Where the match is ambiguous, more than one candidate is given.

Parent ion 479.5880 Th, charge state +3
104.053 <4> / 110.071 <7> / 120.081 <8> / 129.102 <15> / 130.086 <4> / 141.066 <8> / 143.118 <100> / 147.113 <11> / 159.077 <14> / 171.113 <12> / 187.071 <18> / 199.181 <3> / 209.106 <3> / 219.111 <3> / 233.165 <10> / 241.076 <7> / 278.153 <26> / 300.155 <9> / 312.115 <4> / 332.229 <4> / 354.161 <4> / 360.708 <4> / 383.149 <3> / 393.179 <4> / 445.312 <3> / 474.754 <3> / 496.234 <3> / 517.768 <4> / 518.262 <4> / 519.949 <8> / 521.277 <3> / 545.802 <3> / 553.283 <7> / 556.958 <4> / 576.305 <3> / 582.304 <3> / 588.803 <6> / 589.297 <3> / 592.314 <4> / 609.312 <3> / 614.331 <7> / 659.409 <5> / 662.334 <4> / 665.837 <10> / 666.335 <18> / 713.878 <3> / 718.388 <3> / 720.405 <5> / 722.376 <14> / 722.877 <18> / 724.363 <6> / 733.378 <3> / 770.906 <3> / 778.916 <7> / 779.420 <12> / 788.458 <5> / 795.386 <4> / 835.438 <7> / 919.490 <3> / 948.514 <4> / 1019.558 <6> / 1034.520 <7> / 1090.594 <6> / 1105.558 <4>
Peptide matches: {"LFAADMEDVLGKK": "99%"}
PTMs: none; Mass error: +2.8 ppm; Explained intensity: 21%; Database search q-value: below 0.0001; Organism: Akkermansia muciniphila; Observed mass: 1435.742 Da; Residues the ladder does not order: D8-V9, G11-K12
What each peak is:
  147.113 y1
  332.229 y3
  445.312 y4
  659.409 y6
  788.458 y7
  919.490 y8
  1034.520 y9
  517.768 y9²⁺
  1105.558 y10
  553.283 y10²⁺
  588.803 y11²⁺
  662.334 y12²⁺
  518.262 b5
  129.102 y1-H2O
  130.086 y1-NH3
  233.165 a2
  104.053 imm(M)
  120.081 imm(F)
Probably mixed in: GIGEILCHAAIDKAKDMK, 4+, precursor 479.01. Ions: b2 171.113, y2 278.153, y3 393.179, y4 521.277, y5 592.314, y6 720.405, y7 835.438, y8 948.514, y9 1019.558, y10 1090.594

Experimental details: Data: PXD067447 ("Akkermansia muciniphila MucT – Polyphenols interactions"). Source organism: Akkermansia muciniphila ATCC BAA-835. Recorded for this sample: strain: MucT (ATCC BAA-835); material: cells; medium: basal medium; treatment: vehicle control; time: 12 h. The digesting enzyme was trypsin. Spectra were acquired by HCD fragmentation; the instrument was Orbitrap Exploris 480.